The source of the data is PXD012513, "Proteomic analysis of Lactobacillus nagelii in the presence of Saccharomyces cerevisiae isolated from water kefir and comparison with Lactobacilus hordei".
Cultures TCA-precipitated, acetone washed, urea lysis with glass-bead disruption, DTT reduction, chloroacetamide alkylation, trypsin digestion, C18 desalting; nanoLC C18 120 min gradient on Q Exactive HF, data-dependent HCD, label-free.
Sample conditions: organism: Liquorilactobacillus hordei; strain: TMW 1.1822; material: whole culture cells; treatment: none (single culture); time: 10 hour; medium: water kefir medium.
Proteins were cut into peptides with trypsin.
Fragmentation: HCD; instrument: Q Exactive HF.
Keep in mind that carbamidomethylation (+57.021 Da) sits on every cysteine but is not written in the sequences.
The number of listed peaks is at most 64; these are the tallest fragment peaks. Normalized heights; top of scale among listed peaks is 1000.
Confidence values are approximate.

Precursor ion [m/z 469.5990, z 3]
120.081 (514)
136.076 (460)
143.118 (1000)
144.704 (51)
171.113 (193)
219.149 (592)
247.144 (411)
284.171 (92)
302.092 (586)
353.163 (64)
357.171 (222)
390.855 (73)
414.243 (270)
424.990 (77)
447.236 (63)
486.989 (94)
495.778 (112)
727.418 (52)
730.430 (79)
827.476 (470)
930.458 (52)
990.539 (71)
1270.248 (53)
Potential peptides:
1. AVFVYPGLIYHK, probability 99%
Chemical formula: C71H103N15O15; Calculated mass: 1405.7758 Da; Precursor neutral mass: 1405.775 Da; Order not shown by the fragments: A1-V2, F3-V4, G7-I9, H11-K12
Matched peaks: immonium F at 120.081 | immonium Y at 136.076 | a2 at 143.118 | b2 at 171.113 | internal VF-CO at 219.149 | internal VF at 247.144 | y2 at 284.171 | y7^2 at 414.243 | y3 at 447.236 | y8^2 at 495.778 | y6 at 730.430 | y7 at 827.476 | y8 at 990.539